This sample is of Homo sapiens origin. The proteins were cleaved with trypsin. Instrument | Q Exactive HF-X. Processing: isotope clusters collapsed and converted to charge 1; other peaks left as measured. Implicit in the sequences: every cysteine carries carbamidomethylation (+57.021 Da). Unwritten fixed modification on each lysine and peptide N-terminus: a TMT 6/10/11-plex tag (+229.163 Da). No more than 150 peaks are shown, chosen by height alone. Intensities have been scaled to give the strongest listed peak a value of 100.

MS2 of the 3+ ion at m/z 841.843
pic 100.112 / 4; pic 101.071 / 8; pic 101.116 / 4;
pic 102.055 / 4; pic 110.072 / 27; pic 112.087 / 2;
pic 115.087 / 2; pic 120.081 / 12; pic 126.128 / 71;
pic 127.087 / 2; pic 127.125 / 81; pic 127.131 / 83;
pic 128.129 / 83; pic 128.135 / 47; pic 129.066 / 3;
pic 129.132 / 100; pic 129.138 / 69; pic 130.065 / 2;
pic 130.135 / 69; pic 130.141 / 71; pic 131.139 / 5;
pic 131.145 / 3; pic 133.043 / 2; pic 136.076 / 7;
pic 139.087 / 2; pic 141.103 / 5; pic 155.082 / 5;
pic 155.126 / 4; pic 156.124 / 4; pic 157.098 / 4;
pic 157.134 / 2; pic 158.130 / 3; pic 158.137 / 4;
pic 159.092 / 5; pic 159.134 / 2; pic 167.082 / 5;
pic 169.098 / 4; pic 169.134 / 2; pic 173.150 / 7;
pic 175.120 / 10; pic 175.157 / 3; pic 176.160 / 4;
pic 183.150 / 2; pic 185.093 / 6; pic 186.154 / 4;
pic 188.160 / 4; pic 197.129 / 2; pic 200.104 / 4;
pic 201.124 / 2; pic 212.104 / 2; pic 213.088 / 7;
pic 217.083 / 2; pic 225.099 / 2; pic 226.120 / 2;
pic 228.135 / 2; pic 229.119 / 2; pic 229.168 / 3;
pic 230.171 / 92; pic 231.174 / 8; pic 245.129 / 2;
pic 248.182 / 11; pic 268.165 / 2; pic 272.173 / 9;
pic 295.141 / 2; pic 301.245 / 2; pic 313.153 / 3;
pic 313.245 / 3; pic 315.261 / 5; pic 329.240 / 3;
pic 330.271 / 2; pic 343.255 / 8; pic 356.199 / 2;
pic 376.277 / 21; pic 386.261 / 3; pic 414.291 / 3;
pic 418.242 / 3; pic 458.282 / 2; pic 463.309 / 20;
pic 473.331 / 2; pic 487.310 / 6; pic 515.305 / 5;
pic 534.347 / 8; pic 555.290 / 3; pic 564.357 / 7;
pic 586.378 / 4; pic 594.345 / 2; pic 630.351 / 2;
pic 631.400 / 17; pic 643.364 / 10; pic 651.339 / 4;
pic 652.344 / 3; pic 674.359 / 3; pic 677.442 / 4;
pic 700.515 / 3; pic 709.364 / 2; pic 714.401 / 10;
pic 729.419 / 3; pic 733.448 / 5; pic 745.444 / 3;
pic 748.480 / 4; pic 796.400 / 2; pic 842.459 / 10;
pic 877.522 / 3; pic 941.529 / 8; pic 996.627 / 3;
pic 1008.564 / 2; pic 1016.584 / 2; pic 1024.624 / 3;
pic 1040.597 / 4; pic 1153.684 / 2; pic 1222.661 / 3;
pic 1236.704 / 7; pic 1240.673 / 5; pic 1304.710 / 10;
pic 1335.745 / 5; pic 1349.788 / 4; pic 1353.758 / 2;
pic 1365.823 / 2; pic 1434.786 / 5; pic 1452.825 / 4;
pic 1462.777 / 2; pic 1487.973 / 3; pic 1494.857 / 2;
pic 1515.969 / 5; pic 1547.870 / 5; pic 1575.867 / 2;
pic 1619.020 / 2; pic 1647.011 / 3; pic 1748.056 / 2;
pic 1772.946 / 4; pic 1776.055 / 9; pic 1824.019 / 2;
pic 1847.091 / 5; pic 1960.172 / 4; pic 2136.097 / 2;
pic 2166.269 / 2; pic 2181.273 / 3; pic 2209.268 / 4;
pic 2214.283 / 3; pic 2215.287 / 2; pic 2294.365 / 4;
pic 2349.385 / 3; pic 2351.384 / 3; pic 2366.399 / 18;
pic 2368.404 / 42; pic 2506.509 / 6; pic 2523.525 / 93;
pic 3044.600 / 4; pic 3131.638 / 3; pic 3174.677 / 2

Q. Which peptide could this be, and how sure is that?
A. IKSWANKMEALTSK
ID confidence: very high, 99%
Alternative assignments: nothing close

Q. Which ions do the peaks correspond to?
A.
376.277: y1+
463.309: y2+
564.357: y3+
677.442: y4+
748.480: y5+
877.522: y6+
1008.564: y7+
1365.823: y8+
1824.019: y12+
2181.273: y13+
343.255: b1+
700.515: b2+
1515.969: b7+
1647.011: b8+
1776.055: b9+
1847.091: b10+
1960.172: b11+
315.261: a1+
1487.973: a7+
1619.020: a8+
1748.056: a9+
2523.525: prec+
102.055: imm. E
159.092: imm. W
230.171: tag ion
126.128: reporter ion
127.125: reporter ion
127.131: reporter ion
128.129: reporter ion
128.135: reporter ion
129.132: reporter ion
129.138: reporter ion
130.135: reporter ion
130.141: reporter ion
131.139: reporter ion
131.145: reporter ion
231.174: tag ion isotope

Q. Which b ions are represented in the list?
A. b1, b2, b7, b8, b9, b10 and b11.

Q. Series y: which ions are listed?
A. y1, y2, y3, y4, y5, y6, y7, y8, y12 and y13.

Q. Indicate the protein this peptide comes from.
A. Prolyl 4-hydroxylase subunit alpha-2 (P4HA2, O15460), residues 58 to 71.